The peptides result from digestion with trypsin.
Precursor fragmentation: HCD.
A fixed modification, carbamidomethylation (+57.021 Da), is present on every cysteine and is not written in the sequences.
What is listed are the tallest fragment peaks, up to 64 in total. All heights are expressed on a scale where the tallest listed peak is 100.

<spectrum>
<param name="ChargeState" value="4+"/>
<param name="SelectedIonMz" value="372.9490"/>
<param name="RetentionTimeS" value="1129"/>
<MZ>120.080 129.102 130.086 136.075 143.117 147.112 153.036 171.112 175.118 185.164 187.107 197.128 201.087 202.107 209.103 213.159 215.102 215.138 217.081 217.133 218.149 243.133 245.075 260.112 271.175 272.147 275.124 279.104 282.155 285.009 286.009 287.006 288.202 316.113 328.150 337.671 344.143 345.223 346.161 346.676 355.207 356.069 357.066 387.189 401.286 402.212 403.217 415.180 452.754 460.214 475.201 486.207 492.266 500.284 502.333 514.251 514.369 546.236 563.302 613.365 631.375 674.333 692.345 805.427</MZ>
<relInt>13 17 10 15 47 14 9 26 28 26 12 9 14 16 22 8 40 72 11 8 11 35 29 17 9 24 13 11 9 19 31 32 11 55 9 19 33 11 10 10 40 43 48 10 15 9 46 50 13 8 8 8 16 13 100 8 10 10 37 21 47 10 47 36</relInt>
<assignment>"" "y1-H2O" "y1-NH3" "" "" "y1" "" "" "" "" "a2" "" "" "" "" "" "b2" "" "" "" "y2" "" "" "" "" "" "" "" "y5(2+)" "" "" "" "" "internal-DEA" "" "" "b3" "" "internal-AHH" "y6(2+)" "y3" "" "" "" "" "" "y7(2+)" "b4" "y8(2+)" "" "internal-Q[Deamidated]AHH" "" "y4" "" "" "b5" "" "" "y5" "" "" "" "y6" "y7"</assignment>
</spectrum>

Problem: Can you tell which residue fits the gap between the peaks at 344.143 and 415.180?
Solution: The match is alanine (A): gap 71.037, residue mass 71.037.

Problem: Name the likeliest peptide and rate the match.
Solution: VDEAVAVLQ[Deamidated]AHHAK
How sure: firm, 99%

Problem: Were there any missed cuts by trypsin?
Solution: No.

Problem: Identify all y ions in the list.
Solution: y1, y2, y3, y4, y5, y6, y7 and y8.